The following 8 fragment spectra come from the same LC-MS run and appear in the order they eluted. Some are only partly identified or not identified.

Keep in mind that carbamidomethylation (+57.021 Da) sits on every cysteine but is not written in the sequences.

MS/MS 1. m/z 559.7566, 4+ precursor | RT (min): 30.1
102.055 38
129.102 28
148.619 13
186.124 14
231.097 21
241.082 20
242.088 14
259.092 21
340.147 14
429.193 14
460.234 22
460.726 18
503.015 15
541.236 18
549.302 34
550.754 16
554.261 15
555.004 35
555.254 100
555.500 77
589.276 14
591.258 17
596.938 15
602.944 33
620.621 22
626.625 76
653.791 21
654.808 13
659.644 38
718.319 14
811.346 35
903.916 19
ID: EEVAGKGEEEEEHAGRGHER at M+1
Conf.: 90%
Calculated monoisotopic mass: 2233.9948 Da
Share of listed intensity explained: 75%
Assignments: [(460.234, "y8²⁺"), (589.276, "y10²⁺"), (653.791, "y11²⁺"), (718.319, "y12²⁺"), (811.346, "y14²⁺"), (541.236, "y14³⁺"), (903.916, "y16²⁺"), (602.944, "y16³⁺"), (626.625, "y17³⁺"), (659.644, "y18³⁺"), (259.092, "b2"), (429.193, "b4"), (241.082, "b2-H2O"), (340.147, "b3-H2O"), (102.055, "a1"), (231.097, "a2"), (555.004, "precursor-H2O⁴⁺"), (555.254, "precursor-NH3⁴⁺"), (186.124, "GK internal"), (555.500, "precursor-NH3⁴⁺ iso1")]

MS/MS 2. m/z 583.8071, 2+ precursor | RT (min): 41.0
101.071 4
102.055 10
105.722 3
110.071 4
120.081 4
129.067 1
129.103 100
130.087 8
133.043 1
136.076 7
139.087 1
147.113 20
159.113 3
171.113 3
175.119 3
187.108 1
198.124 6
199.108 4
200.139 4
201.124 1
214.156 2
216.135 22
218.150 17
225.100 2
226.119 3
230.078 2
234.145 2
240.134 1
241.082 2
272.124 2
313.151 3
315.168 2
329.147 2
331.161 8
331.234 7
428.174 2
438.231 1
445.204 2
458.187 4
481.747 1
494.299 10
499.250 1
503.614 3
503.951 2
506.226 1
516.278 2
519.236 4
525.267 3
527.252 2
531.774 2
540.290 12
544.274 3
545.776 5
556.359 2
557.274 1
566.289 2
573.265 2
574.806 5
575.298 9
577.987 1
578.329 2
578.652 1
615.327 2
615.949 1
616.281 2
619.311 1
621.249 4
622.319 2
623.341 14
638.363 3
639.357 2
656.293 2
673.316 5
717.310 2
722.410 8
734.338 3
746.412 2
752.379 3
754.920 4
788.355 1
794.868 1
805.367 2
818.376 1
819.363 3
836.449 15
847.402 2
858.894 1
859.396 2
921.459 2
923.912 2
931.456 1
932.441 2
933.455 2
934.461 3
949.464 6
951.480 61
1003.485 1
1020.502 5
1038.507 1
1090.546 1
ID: SKDNVEYLAK
Conf.: 99%
Calculated monoisotopic mass: 1165.5979 Da
Share of listed intensity explained: 76%
Specificity: one end was not made by the enzyme
Assignments: [(147.113, "y1"), (218.150, "y2"), (331.234, "y3"), (494.299, "y4"), (623.341, "y5"), (722.410, "y6"), (836.449, "y7"), (951.480, "y8"), (540.290, "y9²⁺"), (216.135, "b2"), (331.161, "b3"), (445.204, "b4"), (544.274, "b5"), (673.316, "b6"), (949.464, "b8"), (1020.502, "b9"), (129.103, "y1-H2O"), (130.087, "y1-NH3"), (200.139, "y2-H2O"), (201.124, "y2-NH3"), (934.461, "y8-NH3"), (531.774, "y9-NH3²⁺"), (198.124, "b2-H2O"), (199.108, "b2-NH3"), (313.151, "b3-H2O"), (428.174, "b4-NH3"), (527.252, "b5-NH3"), (656.293, "b6-NH3"), (818.376, "b7-H2O"), (931.456, "b8-H2O"), (932.441, "b8-NH3"), (516.278, "a5"), (574.806, "precursor-H2O²⁺"), (575.298, "precursor-NH3²⁺"), (230.078, "DN internal"), (329.147, "DNV internal"), (458.187, "DNVE internal"), (506.226, "NVEY internal"), (102.055, "imm E"), (136.076, "imm Y")]

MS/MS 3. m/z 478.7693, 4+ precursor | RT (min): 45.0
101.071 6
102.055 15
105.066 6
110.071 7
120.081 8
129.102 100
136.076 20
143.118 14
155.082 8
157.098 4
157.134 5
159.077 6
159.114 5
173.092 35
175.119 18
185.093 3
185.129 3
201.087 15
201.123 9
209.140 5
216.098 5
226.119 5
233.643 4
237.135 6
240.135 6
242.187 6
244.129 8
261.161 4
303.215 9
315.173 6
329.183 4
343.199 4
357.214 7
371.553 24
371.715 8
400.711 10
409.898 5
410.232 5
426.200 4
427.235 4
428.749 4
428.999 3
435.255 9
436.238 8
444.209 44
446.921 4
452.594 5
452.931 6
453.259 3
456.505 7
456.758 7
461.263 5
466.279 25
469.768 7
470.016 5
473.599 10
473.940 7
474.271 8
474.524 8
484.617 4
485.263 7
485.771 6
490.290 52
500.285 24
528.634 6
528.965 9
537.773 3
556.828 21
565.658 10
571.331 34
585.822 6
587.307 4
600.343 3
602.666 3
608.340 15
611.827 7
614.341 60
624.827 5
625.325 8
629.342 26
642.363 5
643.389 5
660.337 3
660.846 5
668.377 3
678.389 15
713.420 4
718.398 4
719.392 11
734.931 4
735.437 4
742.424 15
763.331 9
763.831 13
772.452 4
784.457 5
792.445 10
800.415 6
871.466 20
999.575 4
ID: unknown

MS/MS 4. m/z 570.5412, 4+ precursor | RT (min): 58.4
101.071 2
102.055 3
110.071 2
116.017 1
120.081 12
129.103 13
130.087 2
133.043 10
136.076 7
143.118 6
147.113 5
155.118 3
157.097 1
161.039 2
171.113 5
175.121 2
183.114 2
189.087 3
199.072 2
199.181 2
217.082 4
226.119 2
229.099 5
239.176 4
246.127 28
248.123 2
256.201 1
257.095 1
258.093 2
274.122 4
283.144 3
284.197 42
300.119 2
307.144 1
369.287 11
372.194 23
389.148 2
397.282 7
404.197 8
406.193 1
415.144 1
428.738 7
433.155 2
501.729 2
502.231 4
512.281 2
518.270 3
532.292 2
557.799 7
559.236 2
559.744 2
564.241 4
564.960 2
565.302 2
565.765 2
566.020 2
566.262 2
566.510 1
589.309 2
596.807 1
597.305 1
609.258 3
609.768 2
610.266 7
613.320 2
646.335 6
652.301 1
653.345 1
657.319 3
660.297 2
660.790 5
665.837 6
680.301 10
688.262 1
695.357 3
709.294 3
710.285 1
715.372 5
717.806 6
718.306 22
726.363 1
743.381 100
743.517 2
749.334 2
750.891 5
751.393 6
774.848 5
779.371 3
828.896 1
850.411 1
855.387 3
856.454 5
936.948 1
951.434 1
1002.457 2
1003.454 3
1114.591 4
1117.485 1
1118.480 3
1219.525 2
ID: HAVEN[Deamidated]GAVAVSEPELKEWGQK
Conf.: 80%
Assignments: [(147.113, "y1"), (518.270, "y4"), (1114.591, "y9"), (557.799, "y9²⁺"), (665.837, "y11²⁺"), (715.372, "y12²⁺"), (750.891, "y13²⁺"), (609.258, "b6"), (680.301, "b7"), (779.371, "b8"), (850.411, "b9"), (129.103, "y1-H2O"), (130.087, "y1-NH3"), (613.320, "y10-H2O²⁺"), (657.319, "y11-NH3²⁺"), (652.301, "a7"), (101.071, "imm Q"), (102.055, "imm E"), (110.071, "imm H"), (751.393, "y13²⁺ iso1")]

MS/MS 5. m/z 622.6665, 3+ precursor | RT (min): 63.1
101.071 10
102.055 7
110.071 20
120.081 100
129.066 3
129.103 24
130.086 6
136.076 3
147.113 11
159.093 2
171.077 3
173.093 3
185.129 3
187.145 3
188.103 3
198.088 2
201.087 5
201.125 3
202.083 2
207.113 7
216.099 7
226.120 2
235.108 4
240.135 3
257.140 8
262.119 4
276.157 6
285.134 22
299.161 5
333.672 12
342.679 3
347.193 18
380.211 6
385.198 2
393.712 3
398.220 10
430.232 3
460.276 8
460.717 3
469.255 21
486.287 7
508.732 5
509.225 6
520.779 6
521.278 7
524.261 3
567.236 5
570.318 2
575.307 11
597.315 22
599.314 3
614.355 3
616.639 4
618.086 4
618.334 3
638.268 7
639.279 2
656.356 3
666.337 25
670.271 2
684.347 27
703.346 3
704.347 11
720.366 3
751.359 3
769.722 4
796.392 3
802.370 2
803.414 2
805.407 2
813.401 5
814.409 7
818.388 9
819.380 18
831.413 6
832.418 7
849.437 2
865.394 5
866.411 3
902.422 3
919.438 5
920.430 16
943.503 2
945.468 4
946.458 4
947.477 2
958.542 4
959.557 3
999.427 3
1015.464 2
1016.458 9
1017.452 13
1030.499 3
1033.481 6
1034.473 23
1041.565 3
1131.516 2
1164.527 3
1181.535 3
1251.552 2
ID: not identified

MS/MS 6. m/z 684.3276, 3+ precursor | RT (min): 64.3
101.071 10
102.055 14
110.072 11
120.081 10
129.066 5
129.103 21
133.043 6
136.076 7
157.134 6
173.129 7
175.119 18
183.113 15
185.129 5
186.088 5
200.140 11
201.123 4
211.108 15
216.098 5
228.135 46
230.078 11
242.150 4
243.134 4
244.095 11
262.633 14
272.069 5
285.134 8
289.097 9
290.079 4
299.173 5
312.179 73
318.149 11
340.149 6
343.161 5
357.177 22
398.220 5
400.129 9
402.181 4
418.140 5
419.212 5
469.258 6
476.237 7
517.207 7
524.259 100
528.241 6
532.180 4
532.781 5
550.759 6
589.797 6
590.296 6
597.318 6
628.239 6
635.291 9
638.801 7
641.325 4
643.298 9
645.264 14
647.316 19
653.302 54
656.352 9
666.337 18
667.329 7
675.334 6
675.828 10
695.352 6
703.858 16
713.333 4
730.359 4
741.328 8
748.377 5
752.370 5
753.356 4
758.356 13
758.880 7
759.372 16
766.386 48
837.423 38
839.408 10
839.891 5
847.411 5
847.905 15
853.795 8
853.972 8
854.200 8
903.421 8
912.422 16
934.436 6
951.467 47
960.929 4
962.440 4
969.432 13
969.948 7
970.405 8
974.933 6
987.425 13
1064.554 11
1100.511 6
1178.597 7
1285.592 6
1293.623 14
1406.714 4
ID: LNECQLN[Deamidated]NLNALEPDHR
Conf.: 85%
Lower-ranked matches: LNECQLNN[Deamidated]LNALEPDHR (confidence 15%)
Too few site-determining ions to place the modification firmly.
Calculated monoisotopic mass: 2049.9538 Da
Share of listed intensity explained: 78%
Assignments (first sequence): [(175.119, "y1"), (312.179, "y2"), (524.259, "y4"), (262.633, "y4²⁺"), (653.302, "y5"), (766.386, "y6"), (837.423, "y7"), (419.212, "y7²⁺"), (951.467, "y8"), (476.237, "y8²⁺"), (1064.554, "y9"), (532.781, "y9²⁺"), (1178.597, "y10"), (589.797, "y10²⁺"), (1293.623, "y11"), (647.316, "y11²⁺"), (1406.714, "y12"), (703.858, "y12²⁺"), (847.905, "y14²⁺"), (912.422, "y15²⁺"), (228.135, "b2"), (357.177, "b3"), (517.207, "b4"), (645.264, "b5"), (758.356, "b6"), (987.425, "b8"), (1100.511, "b9"), (1285.592, "b11"), (635.291, "y5-H2O"), (318.149, "y5-H2O²⁺"), (748.377, "y6-H2O"), (934.436, "y8-NH3"), (638.801, "y11-NH3²⁺"), (695.352, "y12-NH3²⁺"), (758.880, "y13-H2O²⁺"), (759.372, "y13-NH3²⁺"), (903.421, "y15-H2O²⁺"), (960.929, "y16-NH3²⁺"), (211.108, "b2-NH3"), (340.149, "b3-NH3"), (628.239, "b5-NH3"), (741.328, "b6-NH3"), (970.405, "b8-NH3"), (200.140, "a2"), (730.359, "a6"), (157.134, "AL-CO internal"), (185.129, "AL internal"), (186.088, "NA internal"), (216.098, "NE-CO internal"), (230.078, "N[Deamidated]N internal"), (242.150, "QL internal"), (243.134, "LE internal"), (244.095, "NE internal"), (272.069, "EC-H2O internal"), (289.097, "CQ internal"), (290.079, "EC internal"), (299.173, "LNA internal"), (343.161, "LN[Deamidated]N internal"), (400.129, "ECQ-H2O internal"), (402.181, "CQL internal"), (418.140, "ECQ internal"), (532.180, "NECQ internal"), (101.071, "imm Q"), (102.055, "imm E"), (110.072, "imm H"), (133.043, "imm C(cam)"), (590.296, "y10²⁺ iso1")]

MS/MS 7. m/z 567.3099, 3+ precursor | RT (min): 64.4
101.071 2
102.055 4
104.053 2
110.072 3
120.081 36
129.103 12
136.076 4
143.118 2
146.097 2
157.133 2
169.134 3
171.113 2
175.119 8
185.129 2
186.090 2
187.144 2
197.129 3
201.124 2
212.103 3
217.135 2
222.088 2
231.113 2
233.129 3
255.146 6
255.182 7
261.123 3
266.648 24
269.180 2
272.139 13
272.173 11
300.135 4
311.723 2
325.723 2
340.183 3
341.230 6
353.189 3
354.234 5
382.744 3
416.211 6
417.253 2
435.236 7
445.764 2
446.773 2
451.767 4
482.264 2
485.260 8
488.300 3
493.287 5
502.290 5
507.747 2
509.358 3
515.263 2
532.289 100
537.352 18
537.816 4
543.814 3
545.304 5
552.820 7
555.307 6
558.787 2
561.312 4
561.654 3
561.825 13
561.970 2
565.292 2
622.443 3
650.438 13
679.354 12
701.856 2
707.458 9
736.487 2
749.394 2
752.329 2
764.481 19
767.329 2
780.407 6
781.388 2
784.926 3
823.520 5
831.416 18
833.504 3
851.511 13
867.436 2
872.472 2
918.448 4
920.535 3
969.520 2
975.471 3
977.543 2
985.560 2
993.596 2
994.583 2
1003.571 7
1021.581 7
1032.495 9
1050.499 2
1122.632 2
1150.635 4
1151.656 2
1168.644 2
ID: LARPVLGGS[Dehydrated]STFPYPR
Conf.: 55%
Lower-ranked matches: LARPVLGGSS[Dehydrated]TFPYPR (confidence 30%)
Too few site-determining ions to place the modification firmly.
Assignments (first sequence): [(175.119, "y1"), (272.173, "y2"), (435.236, "y3"), (532.289, "y4"), (266.648, "y4²⁺"), (679.354, "y5"), (340.183, "y5²⁺"), (780.407, "y6"), (867.436, "y7"), (1050.499, "y10"), (185.129, "b2"), (341.230, "b3"), (537.352, "b5"), (269.180, "b5²⁺"), (650.438, "b6"), (325.723, "b6²⁺"), (707.458, "b7"), (354.234, "b7²⁺"), (764.481, "b8"), (382.744, "b8²⁺"), (833.504, "b9"), (417.253, "b9²⁺"), (920.535, "b10"), (1021.581, "b11"), (1168.644, "b12"), (255.146, "y2-NH3"), (515.263, "y4-NH3"), (918.448, "y8-H2O"), (975.471, "y9-H2O"), (1032.495, "y10-H2O"), (749.394, "y14-H2O²⁺"), (784.926, "y15-H2O²⁺"), (451.767, "b10-H2O²⁺"), (1003.571, "b11-H2O"), (502.290, "b11-H2O²⁺"), (1150.635, "b12-H2O"), (157.133, "a2"), (509.358, "a5"), (622.443, "a6"), (736.487, "a8"), (561.312, "precursor-H2O³⁺"), (143.118, "LG-CO internal"), (169.134, "PV-CO internal"), (171.113, "LG internal"), (197.129, "PV internal"), (233.129, "PY-CO internal"), (261.123, "PY internal"), (120.081, "imm F"), (136.076, "imm Y")]

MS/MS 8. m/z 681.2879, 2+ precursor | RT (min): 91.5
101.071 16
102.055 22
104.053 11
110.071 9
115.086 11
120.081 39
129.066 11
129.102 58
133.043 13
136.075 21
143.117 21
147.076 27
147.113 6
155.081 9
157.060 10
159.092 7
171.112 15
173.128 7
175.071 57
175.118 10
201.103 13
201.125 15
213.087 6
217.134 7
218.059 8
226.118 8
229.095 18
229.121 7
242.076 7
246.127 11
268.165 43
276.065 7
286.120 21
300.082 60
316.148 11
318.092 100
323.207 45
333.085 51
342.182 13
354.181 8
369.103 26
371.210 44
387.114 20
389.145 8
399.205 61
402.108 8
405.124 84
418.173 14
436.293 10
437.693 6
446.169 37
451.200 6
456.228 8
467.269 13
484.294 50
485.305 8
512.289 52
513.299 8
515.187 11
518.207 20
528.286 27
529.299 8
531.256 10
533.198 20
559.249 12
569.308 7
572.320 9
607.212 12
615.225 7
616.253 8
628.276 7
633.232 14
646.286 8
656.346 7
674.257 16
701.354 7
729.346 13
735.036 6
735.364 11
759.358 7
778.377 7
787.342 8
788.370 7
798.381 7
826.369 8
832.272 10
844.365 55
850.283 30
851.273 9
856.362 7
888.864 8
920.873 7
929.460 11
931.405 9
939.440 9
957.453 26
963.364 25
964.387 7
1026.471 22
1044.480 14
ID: LGPMIGCDLSS[Dehydrated]DD
Conf.: 40%
Lower-ranked matches: LGPMIGCDLSSD[Dehydrated]D (confidence 25%); LGPMIGCDLSSDD[Dehydrated] (confidence 25%)
Too few site-determining ions to place the modification firmly.
Assignments (first sequence): [(318.092, "y3"), (405.124, "y4"), (518.207, "y5"), (633.232, "y6"), (850.283, "y8"), (963.364, "y9"), (171.112, "b2"), (268.165, "b3"), (399.205, "b4"), (512.289, "b5"), (569.308, "b6"), (729.346, "b7"), (844.365, "b8"), (957.453, "b9"), (1044.480, "b10"), (300.082, "y3-H2O"), (387.114, "y4-H2O"), (615.225, "y6-H2O"), (832.272, "y8-H2O"), (939.440, "b9-H2O"), (1026.471, "b10-H2O"), (143.117, "a2"), (371.210, "a4"), (484.294, "a5"), (929.460, "a9"), (286.120, "GPM internal"), (316.148, "DLS internal"), (333.085, "GCD internal"), (342.182, "PMI internal"), (389.145, "CDL internal"), (446.169, "IGCD internal"), (674.257, "PMIGCD internal"), (104.053, "imm M"), (133.043, "imm C(cam)")]

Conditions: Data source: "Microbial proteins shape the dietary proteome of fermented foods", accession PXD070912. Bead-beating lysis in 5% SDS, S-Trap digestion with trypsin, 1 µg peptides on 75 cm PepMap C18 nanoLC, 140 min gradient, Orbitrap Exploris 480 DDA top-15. Conditions of this sample: material: tempeh; extract: SDS lysate, S-Trap tryptic peptides. Protein cleavage by trypsin. Spectra were recorded on Orbitrap Exploris 480 using HCD fragmentation.